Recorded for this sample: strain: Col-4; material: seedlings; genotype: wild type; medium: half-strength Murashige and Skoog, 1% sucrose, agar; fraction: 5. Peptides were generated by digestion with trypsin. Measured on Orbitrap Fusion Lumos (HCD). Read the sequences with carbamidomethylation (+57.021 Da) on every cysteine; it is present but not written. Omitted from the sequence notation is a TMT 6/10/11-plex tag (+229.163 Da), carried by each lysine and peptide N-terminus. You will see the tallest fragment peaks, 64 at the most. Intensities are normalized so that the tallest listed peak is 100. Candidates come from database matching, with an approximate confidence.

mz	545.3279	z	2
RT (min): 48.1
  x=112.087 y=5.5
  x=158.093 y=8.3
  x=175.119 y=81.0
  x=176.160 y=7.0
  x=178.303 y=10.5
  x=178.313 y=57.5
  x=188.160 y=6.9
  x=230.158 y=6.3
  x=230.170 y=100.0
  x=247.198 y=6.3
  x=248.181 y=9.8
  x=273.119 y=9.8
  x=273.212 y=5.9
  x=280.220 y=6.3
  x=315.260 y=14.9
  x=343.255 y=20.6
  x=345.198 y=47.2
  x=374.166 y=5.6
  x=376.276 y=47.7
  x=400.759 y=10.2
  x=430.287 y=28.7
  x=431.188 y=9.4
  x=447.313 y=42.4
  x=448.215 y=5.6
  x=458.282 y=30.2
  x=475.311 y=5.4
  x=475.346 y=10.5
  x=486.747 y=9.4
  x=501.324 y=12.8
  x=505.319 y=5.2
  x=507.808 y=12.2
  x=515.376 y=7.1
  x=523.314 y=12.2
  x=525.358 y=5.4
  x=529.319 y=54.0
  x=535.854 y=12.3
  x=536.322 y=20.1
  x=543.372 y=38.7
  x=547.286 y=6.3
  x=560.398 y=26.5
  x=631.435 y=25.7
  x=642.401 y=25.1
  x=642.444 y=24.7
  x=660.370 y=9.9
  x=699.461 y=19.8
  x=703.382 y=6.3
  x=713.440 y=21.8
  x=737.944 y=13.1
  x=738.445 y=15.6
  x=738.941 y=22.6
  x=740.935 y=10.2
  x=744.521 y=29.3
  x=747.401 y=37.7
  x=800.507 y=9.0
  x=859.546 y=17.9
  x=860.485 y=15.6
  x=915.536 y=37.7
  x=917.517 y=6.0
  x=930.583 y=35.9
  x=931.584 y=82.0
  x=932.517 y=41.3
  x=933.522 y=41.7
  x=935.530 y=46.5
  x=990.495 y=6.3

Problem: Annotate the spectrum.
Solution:
230.170 intact tag
175.119 y1
543.372 b3
915.536 b7
747.401 y7
430.287 b2
642.444 b4
343.255 b1
536.322 precursor-H2O++
699.461 b5
315.260 a1
660.370 y6
273.119 y2-NH3
431.188 y4-NH3
800.507 b6
158.093 y1-NH3
515.376 a3
547.286 y5
374.166 y3-NH3
448.215 y4
112.087 imm R-NH3
525.358 b3-H2O

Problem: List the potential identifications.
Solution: LSLVGTDR
How sure: 99%

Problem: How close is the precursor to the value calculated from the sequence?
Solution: The calculated m/z is 545.3269, so the error is +1.8 ppm.

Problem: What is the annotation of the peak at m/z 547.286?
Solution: The signal at m/z 547.286 corresponds to y5, namely the last 5 residues (VGTDR), charge 1+.

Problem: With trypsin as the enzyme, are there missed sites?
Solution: None were missed.

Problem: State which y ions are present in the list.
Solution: y1, y4, y5, y6 and y7.